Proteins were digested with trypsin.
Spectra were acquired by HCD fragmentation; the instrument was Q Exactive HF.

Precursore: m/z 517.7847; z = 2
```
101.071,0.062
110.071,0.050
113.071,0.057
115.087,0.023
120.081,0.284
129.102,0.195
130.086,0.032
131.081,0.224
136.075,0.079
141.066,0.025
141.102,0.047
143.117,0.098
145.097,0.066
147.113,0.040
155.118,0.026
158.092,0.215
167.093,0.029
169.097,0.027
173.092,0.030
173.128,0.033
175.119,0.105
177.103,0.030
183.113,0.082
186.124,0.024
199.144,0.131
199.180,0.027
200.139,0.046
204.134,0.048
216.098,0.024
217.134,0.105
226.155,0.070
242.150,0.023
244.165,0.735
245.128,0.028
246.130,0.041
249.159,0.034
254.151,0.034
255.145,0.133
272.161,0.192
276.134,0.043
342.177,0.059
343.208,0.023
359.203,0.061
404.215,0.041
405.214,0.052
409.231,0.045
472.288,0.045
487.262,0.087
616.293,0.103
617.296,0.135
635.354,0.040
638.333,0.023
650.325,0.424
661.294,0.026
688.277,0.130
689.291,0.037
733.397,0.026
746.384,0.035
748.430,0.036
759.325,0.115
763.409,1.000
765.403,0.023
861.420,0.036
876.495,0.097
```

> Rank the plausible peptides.
(+57.02)-TIIYQSPR
Probability: 85%

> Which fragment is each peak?
244.165 -> a2, 650.325 -> y5, 131.081 -> a1, 158.092 -> y1-NH3, 272.161 -> b2, 255.145 -> y2-NH3, 175.119 -> y1, 876.495 -> y7, 487.262 -> y4, 136.075 -> imm. Y, 101.071 -> imm. Q, 359.203 -> y3, 342.177 -> y3-NH3, 405.214 -> int(IYQ), 254.151 -> b2-H2O, 216.098 -> int(QS)

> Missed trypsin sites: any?
Count: 0.

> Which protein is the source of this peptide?
Uncharacterized protein (LOC102148236, A0A9L0RG39), residues 363 to 370.